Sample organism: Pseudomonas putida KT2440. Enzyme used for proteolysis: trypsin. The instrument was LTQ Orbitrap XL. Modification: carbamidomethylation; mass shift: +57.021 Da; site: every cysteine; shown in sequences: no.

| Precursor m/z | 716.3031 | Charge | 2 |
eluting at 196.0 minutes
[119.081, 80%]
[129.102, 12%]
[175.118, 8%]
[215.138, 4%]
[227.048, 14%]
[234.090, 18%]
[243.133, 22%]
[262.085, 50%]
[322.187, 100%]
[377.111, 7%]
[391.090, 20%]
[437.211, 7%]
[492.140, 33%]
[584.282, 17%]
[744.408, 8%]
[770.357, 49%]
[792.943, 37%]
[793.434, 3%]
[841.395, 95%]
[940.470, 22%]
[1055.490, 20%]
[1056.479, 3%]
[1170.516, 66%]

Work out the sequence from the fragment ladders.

Since the precursor at m/z 716.3031 has charge 2+, its neutral mass is 1430.592 Da.

Stepping through the y ions from the C-terminus, beginning from water plus a proton (19.018):
y1 175.118: +156.100 = R
y2 322.187: +147.069 = F
y3 437.211: +115.024 = D
y4 584.282: +147.071 = F
y5 770.357: +186.075 = W
y6 841.395: +71.038 = A
y7 940.470: +99.075 = V
y8 1055.490: +115.020 = D
y9 1170.516: +115.026 = D
Intact peptide (MH+) less the final y ion: 261.08 = a gap consistent with C(+57.02) + T, or M(+15.99) + N

b ladder, read from the N-terminal end, beginning with a proton (1.007):
b2 262.085: +261.078 = a gap consistent with C(+57.02) + T, or M(+15.99) + N
b3 377.111: +115.026 = D
b4 492.140: +115.029 = D

The steps fix <261.078>DDVAWFDFR, where a mass stands for residues that they leave open.

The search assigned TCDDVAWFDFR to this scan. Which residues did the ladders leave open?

TC[Carbamidomethyl] weighs 261.078, for the gap of 261.078.
Total: 1430.593 Da calculated, 1430.592 Da from the precursor.

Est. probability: 0.99
Fragment assignments:
y1	175.118
a2	234.090
b2	262.085
y2	322.187
b3	377.111
internal CDD	391.090
y3	437.211
b4	492.140
y4	584.282
y5	770.357
y6	841.395
y7	940.470
y8	1055.490
y9	1170.516